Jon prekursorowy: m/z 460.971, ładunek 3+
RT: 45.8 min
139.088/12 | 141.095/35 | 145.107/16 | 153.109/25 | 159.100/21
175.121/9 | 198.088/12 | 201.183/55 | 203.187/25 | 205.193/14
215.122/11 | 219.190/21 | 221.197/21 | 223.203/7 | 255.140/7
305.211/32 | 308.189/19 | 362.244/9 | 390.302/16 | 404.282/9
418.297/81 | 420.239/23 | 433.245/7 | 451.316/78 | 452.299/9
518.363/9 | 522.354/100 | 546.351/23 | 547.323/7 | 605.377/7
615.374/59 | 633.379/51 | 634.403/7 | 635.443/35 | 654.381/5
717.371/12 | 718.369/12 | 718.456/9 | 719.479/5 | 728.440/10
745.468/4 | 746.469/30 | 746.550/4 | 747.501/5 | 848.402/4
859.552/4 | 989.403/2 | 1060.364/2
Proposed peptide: [iTRAQ8plex]-LQSLLAK[iTRAQ8plex] (prob. 98%)
Explained intensity: 53%
Bonds covered: 6 of 6
Source protein: Cytoplasmic dynein 1 light intermediate chain 1 (DYNC1LI1, Q9Y6G9)
Species: Homo sapiens
Precursor neutral mass: 1379.891 Da
Stretches of unproven order: none
Fragment assignments:
522.354  y2
418.297  b1
451.316  y1
615.374  b3-18
633.379  b3
635.443  y3
305.211  cleaved tag
746.469  b4
546.351  b2
390.302  a1
518.363  a2
859.552  b5

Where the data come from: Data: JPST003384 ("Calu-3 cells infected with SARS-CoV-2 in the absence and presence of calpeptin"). The biological source of the sample is Homo sapiens. Sample conditions: strain: Calu-3; material: cells. Protease used: trypsin. Instrument of acquisition: TripleTOF 5600.